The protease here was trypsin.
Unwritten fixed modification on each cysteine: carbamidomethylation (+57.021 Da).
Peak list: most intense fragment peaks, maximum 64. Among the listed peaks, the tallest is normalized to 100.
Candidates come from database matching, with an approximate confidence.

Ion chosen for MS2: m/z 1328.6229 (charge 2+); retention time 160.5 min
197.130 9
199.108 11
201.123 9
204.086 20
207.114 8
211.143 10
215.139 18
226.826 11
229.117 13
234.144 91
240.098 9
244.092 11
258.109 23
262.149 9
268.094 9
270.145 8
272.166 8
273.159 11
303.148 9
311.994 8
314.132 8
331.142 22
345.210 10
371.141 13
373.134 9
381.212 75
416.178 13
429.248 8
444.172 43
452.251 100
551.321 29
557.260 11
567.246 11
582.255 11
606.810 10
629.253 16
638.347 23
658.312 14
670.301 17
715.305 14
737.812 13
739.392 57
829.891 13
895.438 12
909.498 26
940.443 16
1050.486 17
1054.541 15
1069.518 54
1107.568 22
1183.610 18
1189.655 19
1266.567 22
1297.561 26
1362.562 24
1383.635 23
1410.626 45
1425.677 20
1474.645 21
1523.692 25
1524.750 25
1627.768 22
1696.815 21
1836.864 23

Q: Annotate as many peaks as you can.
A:
int IT-H2O	197.130
int IT	215.139
y2	234.144
int QE-H2O	240.098
int DQ	244.092
int QE	258.109
int ICG	331.142
int DQE	373.134
y3	381.212
a4	416.178
b4	444.172
y4	452.251
y5	551.321
b5	557.260
y6	638.347
b13++	737.812
y7	739.392
y9	909.498
y19++	1050.486
y10	1069.518
b13-CH4SO	1410.626
b13	1474.645
y14	1524.750

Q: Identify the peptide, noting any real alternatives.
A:
- ADQEIGM[Oxidation]FSHDNIICGITSVAFSK (firm)

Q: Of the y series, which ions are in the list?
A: y2, y3, y4, y5, y6, y7, y9, y10, y14 and y19.

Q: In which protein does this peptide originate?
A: Guanine nucleotide-binding protein subunit beta (A0A3Q0KC86), residues 256 to 279.

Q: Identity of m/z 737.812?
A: m/z 737.812 corresponds to b13++, i.e. the first 13 residues (ADQEIGMFSHDNI), charge 2+.

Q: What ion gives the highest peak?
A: You are looking at y4 at m/z 452.251, which corresponds to the last 4 residues (AFSK), charge 1+.